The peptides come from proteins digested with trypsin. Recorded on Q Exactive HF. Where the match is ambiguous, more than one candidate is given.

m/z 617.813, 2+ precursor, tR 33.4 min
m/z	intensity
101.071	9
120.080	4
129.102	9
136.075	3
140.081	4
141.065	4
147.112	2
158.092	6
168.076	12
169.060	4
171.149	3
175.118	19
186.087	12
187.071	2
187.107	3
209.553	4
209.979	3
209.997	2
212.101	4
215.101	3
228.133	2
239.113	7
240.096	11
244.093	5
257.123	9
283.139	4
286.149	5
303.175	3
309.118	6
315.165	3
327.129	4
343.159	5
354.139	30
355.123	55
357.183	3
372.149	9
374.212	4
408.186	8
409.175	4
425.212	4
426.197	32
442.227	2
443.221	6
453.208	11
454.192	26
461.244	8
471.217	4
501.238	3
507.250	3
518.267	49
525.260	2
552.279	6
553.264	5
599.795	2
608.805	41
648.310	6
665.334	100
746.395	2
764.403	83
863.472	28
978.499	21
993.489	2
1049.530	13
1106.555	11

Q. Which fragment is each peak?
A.
175.118 y1
303.175 y2
374.212 y3
461.244 y4
518.267 y5
665.334 y6
764.403 y7
863.472 y8
978.499 y9
1049.530 y10
1106.555 y11
186.087 b2
257.123 b3
372.149 b4
471.217 b5
286.149 y2-17
357.183 y3-17
501.238 y5-17
648.310 y6-17
746.395 y7-18
168.076 b2-18
169.060 b2-17
239.113 b3-18
240.096 b3-17
354.139 b4-18
355.123 b4-17
453.208 b5-18
454.192 b5-17
552.279 b6-18
553.264 b6-17
101.071 a1
158.092 a2
443.221 a5
608.805 precursor-18^2
187.071 int. AD
187.107 int. DV-28
215.101 int. DV
244.093 int. GAD
343.159 int. GADV
120.080 imm(F)

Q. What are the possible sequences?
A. QGADVVFGSAQR
ID confidence: 99%

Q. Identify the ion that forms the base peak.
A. The signal at m/z 665.334 is annotated y6: the last 6 residues (FGSAQR), charge 1+.

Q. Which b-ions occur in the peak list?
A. b2, b3, b4 and b5.

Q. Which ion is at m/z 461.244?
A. Ion: y4. m/z: 461.244. Corresponds to the last 4 residues (SAQR), charge 1+.

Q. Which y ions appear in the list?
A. y1, y2, y3, y4, y5, y6, y7, y8, y9, y10 and y11.